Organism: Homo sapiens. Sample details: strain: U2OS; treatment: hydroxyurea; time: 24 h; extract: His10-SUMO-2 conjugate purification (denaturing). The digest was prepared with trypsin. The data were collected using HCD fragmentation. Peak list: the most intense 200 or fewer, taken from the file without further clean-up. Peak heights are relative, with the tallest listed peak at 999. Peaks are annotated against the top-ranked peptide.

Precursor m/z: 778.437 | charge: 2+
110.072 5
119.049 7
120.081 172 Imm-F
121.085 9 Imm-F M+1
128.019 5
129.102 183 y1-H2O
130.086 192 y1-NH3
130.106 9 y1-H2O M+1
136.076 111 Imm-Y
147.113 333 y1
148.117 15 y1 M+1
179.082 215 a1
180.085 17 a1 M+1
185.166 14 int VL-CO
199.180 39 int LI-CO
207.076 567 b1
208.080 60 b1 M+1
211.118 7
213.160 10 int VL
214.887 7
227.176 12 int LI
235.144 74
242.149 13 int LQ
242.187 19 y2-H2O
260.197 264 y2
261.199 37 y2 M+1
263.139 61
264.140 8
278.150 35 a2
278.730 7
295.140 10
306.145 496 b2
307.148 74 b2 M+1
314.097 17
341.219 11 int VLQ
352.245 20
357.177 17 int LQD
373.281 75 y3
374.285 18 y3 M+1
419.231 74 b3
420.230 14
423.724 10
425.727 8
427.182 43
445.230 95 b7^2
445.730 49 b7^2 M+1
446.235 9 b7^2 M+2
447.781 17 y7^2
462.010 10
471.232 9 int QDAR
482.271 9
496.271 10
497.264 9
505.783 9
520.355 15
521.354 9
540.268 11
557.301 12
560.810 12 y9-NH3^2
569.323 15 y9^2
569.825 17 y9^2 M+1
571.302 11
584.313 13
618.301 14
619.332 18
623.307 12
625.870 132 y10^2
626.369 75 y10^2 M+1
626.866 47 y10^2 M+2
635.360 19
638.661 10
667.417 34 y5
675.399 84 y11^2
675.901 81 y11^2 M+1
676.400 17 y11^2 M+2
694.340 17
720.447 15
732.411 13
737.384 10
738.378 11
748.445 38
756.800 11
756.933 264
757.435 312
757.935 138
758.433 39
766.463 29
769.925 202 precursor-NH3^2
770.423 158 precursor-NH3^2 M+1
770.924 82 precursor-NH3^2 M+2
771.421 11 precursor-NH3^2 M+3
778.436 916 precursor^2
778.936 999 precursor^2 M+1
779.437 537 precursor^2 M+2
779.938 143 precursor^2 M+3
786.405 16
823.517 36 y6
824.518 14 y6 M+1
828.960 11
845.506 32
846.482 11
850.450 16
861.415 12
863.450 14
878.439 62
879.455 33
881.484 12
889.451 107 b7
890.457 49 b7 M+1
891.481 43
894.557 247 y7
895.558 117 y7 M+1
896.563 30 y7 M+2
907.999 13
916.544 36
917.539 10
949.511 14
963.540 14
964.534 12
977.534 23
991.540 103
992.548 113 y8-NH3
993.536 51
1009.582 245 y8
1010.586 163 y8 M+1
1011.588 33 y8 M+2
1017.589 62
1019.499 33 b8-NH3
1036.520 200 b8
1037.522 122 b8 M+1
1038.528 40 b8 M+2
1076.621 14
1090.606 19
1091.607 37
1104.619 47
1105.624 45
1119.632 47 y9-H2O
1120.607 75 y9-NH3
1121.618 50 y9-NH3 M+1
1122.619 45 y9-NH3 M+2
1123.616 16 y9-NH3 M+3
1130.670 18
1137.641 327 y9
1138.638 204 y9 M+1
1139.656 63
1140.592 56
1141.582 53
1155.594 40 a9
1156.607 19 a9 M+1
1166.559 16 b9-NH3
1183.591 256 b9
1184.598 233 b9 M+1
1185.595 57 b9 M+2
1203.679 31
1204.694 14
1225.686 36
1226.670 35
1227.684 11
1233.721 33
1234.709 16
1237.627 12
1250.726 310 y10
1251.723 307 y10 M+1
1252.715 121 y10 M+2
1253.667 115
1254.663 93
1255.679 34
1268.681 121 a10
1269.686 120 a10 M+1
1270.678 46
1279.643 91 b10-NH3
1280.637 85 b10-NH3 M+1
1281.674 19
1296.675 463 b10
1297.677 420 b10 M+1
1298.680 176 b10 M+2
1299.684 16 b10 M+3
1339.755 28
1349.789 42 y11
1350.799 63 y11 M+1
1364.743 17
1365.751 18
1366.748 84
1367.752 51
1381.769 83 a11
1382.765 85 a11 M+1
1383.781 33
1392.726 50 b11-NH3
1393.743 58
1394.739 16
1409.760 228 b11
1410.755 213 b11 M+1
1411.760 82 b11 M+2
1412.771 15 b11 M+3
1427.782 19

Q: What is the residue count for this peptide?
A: The peptide has 12 residues.

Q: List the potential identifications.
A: (+43.01)-YVLQDARFFLIK
Probability correct: 99%
Could also be: none